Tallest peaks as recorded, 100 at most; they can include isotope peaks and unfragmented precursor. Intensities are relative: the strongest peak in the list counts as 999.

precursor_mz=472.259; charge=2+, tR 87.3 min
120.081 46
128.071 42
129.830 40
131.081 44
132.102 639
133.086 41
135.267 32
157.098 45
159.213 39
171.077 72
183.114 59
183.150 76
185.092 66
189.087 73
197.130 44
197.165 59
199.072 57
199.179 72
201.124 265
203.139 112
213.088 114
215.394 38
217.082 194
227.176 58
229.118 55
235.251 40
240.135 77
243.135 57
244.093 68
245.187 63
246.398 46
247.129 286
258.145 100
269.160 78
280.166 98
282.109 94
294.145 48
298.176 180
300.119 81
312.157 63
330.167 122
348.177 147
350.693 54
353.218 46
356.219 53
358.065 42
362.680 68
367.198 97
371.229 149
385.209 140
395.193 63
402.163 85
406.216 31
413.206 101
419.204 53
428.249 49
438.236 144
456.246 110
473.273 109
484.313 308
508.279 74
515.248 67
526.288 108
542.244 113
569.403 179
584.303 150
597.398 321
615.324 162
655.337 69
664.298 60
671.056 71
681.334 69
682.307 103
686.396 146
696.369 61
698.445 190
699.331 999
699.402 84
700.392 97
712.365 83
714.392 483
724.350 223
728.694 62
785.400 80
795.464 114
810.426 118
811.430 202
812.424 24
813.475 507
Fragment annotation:
132.102  y1
245.187  y2
185.092  b2
298.176  b3
385.209  b4
456.246  b5
584.303  b6
699.331  b7
227.176  y2-18
280.166  b3-18
367.198  b4-18
438.236  b5-18
682.307  b7-17
157.098  a2
428.249  a5
402.163  internal-SAQD
Likeliest peptide: SPISAQDLL
Confidence: 99%
Mods: none
Chemical formula: C41H70N10O15
Monoisotopic mass: 942.5022 Da
Share of listed intensity explained: 28%
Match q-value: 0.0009
Taxon: Homo sapiens
Measured neutral mass: 942.503 Da

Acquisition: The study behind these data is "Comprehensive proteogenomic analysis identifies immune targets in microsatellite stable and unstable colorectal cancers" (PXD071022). Source organism: Homo sapiens. The sample: material: primary tumor tissue (large intestine); clinical group: colorectal adenocarcinoma; extract: HLA class I peptides (W6/32 immunoprecipitation). No protease digestion was performed before the peptides were measured. Measurements were performed with Orbitrap Ascend as the instrument.